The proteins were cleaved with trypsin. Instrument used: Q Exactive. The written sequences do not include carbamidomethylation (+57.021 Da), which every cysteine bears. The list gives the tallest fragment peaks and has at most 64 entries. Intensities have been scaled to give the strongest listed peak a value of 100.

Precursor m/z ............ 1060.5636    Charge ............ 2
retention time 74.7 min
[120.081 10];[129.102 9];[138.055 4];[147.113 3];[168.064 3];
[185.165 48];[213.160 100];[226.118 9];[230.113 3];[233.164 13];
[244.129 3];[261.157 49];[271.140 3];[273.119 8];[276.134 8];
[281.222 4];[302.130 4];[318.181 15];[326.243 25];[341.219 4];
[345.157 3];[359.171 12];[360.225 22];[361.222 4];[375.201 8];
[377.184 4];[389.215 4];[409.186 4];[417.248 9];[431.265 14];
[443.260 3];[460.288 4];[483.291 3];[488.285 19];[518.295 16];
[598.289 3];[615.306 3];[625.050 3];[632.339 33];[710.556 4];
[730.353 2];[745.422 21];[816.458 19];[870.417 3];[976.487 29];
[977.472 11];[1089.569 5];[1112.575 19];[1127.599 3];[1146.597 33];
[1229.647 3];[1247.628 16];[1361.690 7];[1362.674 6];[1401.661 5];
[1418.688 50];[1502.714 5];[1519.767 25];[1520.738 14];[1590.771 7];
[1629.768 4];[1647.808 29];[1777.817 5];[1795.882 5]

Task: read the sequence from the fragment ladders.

From precursor m/z 1060.5636 and charge 2+, the neutral mass comes to 2119.113 Da.

From a start of water plus a proton (19.018), the y ions read from the C-terminal end:
y1 147.113: +128.095 = K
y2 261.157: +114.044 = N
y3 360.225: +99.068 = V
y4 431.265: +71.040 = A
y5 518.295: +87.030 = S
y6 632.339: +114.044 = N
y7 745.422: +113.083 = L/I
y8 816.458: +71.036 = A
y9 976.487: +160.029 = C(+57.02)
y10 1089.569: +113.082 = L/I
y11 1146.597: +57.028 = G
y12 1247.628: +101.031 = T
y13 1361.690: +114.062 = N
y15 1519.767: +158.077 = a gap that may be A + S, or G + T (this step gives no order)
y ion 1647.808: +128.041 = a gap that may be Q, or A + G (this step gives no order)
MH+ minus the last y ion: 472.31 = a gap of unknown composition

b-ion ladder, read starting at the N-terminus, from a single proton (1.007):
b2 213.160: +212.153 = a gap that may be L/I + V (this step gives no order)
b3 326.243: +113.083 = L/I

Across the two ladders, b 326.243 to the complement of y 1647.808: 147.08 = F

Sequence with mass gaps: {212.153}LF{128.041}{158.077}NTGLCALNSAVNK. Read L as L or I.

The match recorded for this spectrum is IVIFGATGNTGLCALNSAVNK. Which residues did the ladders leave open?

212.153 Da is IV, whose residues add up to 212.152.
128.041 Da is GA, whose residues add up to 128.059.
158.077 Da is TG, whose residues add up to 158.069.
The peptide's calculated mass is 2119.110 Da.

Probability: 99%
Fragment ions:
y1 147.113
y2 261.157
y3 360.225
y4 431.265
y5 518.295
y6 632.339
y7 745.422
y8 816.458
y9 976.487
y10 1089.569
y11 1146.597
y12 1247.628
y13 1361.690
y14 1418.688
y15 1519.767
y16 1590.771
y17 1647.808
b2 213.160
b3 326.243
y1-H2O 129.102
y2-NH3 244.129
y6-NH3 615.306
y12-H2O 1229.647
y14-NH3 1401.661
y15-NH3 1502.714
b12-NH3 1127.599
a2 185.165
internal GAT 230.113
internal TGN 273.119
internal FGA 276.134
internal IFG 318.181
internal LCA 345.157
internal FGAT 377.184
internal VIFG 417.248
immonium F 120.081